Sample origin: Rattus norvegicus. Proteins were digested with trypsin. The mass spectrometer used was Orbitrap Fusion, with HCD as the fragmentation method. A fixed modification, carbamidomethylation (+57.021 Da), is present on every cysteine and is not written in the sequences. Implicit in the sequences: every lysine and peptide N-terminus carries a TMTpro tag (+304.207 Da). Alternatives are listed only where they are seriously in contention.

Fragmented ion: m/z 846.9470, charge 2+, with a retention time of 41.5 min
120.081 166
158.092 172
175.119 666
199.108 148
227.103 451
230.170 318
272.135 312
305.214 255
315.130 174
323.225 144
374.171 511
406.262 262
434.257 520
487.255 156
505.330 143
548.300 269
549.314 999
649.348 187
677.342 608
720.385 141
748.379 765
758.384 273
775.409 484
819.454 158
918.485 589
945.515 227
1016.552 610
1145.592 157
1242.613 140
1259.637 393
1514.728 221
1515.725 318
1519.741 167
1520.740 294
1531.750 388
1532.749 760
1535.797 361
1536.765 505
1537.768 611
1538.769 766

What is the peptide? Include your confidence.
ENEAVAPEFINR
P(correct): 99%
Alternative assignments: none found

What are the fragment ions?
175.12 y1 +R, 549.31 y4 +FIN, 775.41 y6 +PE, 945.52 y8 +VA, 1016.55 y9 +A, 1145.59 y10 +E, 1259.64 y11 +N, 434.26 b1 +E, 548.30 b2 +N, 677.34 b3 +E, 748.38 b4 +A, 918.49 b6 +VA, 158.09 y1-NH3, 272.14 y2-NH3, 758.38 y6-NH3, 1242.61 y11-NH3, 406.26 a1, 649.35 a3, 720.39 a4, 199.11 internal PE-CO, 227.10 internal PE, 315.13 internal NEA, 374.17 internal PEF, 487.26 internal PEFI, 120.08 imm F, 305.21 whole tag

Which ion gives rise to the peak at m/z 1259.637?
The peak at m/z 1259.637 is y11: the last 11 residues (NEAVAPEFINR), charge 1+.

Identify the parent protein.
Mitochondrial ribosomal protein L18 (Mrpl18, A0A8I6AV53), residues 89 to 100.

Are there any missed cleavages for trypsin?
Count: 0.